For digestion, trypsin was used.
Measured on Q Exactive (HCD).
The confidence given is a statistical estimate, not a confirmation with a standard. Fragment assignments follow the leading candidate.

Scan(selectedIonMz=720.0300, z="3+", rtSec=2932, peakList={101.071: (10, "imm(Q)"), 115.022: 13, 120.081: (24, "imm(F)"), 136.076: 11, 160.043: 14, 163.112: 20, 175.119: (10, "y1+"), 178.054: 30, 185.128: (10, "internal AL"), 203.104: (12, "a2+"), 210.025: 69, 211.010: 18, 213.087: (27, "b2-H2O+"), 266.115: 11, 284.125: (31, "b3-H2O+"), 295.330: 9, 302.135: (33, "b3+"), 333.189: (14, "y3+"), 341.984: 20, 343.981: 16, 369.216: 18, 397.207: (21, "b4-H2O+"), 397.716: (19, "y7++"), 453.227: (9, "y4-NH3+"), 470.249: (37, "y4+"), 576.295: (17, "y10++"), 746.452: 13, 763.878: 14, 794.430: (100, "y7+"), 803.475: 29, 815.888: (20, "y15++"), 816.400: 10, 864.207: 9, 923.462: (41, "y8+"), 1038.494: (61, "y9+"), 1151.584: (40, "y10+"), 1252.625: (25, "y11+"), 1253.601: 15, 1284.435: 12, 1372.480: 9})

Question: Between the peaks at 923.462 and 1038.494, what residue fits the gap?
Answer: With a residue mass of 115.027, aspartate (D) matches the gap of 115.032.

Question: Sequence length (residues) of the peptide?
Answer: 20 residues.

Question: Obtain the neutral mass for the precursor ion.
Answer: First m/z − 1.00728, then × 3: 2157.068 Da.

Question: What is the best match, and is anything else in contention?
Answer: ETALLSSGFTLDEPQVHASR
Certainty: very strong, 99%
Alternative assignments: none

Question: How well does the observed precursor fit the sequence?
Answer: The calculated m/z equals 720.0307; accordingly, the error equals -0.9 ppm.

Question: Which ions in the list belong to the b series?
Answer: b3.

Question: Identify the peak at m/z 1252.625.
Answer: m/z 1252.625 = y11+; the last 11 residues (TLDEPQVHASR), charge 1+.